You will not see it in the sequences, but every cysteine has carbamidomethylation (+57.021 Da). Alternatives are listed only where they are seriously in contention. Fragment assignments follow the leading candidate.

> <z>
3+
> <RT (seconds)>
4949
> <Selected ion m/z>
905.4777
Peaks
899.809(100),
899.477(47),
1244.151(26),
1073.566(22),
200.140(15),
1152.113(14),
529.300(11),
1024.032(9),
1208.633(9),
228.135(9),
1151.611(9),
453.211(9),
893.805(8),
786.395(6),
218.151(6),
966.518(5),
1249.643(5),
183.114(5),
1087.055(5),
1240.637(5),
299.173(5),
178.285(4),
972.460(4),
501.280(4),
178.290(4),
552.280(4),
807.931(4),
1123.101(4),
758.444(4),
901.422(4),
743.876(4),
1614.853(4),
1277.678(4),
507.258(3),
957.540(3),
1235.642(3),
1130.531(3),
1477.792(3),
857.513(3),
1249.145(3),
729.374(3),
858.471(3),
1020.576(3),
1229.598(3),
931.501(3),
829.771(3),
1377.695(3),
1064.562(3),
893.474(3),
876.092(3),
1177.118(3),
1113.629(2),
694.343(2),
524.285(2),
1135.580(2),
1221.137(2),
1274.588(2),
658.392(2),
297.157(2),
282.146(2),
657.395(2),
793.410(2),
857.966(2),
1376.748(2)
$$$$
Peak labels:
a(2)	200.140
y(2)	218.151
b(2)	228.135
b(3)-17	282.146
b(3)	299.173
b(5)-17	453.211
y(5)	529.300
b(6)-17	552.280
y(6)	657.395
y(7)	758.444
y(14)^2	807.931
y(23)^3	829.771
y(8)	857.513
precursor-18^3	899.477
precursor-17^3	899.809
y(17)^2	966.518
y(9)	1020.576
y(18)^2	1024.032
y(19)-18^2	1064.562
y(19)^2	1073.566
y(20)^2	1123.101
y(21)^2	1151.611
y(21)^2 13C	1152.113
y(22)^2	1208.633
y(23)-17^2	1235.642
b(23)-17^2	1240.637
y(23)^2	1244.151
b(23)^2	1249.145
b(23)^2 13C	1249.643
y(11)	1277.678
y(12)	1376.748
y(13)	1477.792
y(14)	1614.853
Possible identities:
  QVANGVVDAFVHTVEQYVTKPVDAK: 99%
Modifications: none; Theoretical neutral mass: 2713.4075 Da; Mass error: +1.4 ppm; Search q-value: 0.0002; Protein: NADPH-dependent aldehyde reductase YqhD (yqhD, Q46856); Species: Escherichia coli; Residues the ladder does not order: Q1-V2, A9-V11, E15-Q16, P21-D23, A24-K25

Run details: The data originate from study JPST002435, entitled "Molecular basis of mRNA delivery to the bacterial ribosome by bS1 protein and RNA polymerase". The origin of the sample is Escherichia coli. Recorded for this sample: fraction: peptide SEC fraction 7. Digested with trypsin. Recorded with HCD fragmentation (instrument: Orbitrap Fusion Lumos).